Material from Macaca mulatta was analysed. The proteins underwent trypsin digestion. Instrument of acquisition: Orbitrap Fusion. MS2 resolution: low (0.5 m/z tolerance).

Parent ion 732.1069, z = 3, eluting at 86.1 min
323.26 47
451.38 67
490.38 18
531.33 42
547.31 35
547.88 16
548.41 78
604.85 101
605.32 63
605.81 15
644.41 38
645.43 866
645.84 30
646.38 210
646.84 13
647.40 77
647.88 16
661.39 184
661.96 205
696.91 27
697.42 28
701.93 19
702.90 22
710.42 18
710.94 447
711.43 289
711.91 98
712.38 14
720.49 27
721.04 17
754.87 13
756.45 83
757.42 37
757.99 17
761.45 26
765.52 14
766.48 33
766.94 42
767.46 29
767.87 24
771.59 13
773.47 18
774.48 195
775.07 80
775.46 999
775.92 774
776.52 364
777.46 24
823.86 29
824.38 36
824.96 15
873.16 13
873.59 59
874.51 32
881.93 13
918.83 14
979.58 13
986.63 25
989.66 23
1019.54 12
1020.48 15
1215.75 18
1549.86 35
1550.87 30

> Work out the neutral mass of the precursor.
From (m/z − 1.00728) × 3 we get 2193.299 Da.

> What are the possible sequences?
(tmtpro)-LIPHTINDLVEPPK(tmtpro), probability 99%

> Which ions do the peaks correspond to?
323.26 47 y3++
451.38 67 y1+
490.38 18 ?
531.33 42 ?
547.31 35 b7++
547.88 16 ?
548.41 78 y2+
604.85 101 b8++
605.32 63 ?
605.81 15 ?
644.41 38 ?
645.43 866 y3+
645.84 30 ?
646.38 210 ?
646.84 13 ?
647.40 77 ?
647.88 16 ?
661.39 184 b9++
661.96 205 ?
696.91 27 ?
697.42 28 ?
701.93 19 ?
702.90 22 ?
710.42 18 ?
710.94 447 b10++
711.43 289 ?
711.91 98 ?
712.38 14 ?
720.49 27 ?
721.04 17 ?
754.87 13 ?
756.45 83 y4-H2O+
757.42 37 ?
757.99 17 ?
761.45 26 ?
765.52 14 b4+
766.48 33 b11-H2O++
766.94 42 ?
767.46 29 ?
767.87 24 ?
771.59 13 ?
773.47 18 ?
774.48 195 y4+
775.07 80 y11-H2O++
775.46 999 b11++
775.92 774 ?
776.52 364 ?
777.46 24 ?
823.86 29 ?
824.38 36 ?
824.96 15 ?
873.16 13 ?
873.59 59 y5+
874.51 32 y5+ isotope
881.93 13 ?
918.83 14 ?
979.58 13 ?
986.63 25 y6+
989.66 23 ?
1019.54 12 ?
1020.48 15 ?
1215.75 18 y8+
1549.86 35 ?
1550.87 30 ?

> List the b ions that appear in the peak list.
b4, b7, b8, b9, b10 and b11.

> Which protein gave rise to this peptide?
Inactive ribonuclease-like protein 9 (RNASE9, Q7YRH3), residues 176 to 189; the same sequence is also encoded elsewhere (other genes: 4).

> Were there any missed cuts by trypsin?
Zero missed sites.

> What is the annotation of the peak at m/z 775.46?
Assignment for m/z 775.46: b11++, i.e. the first 11 residues (LIPHTINDLVE), charge 2+.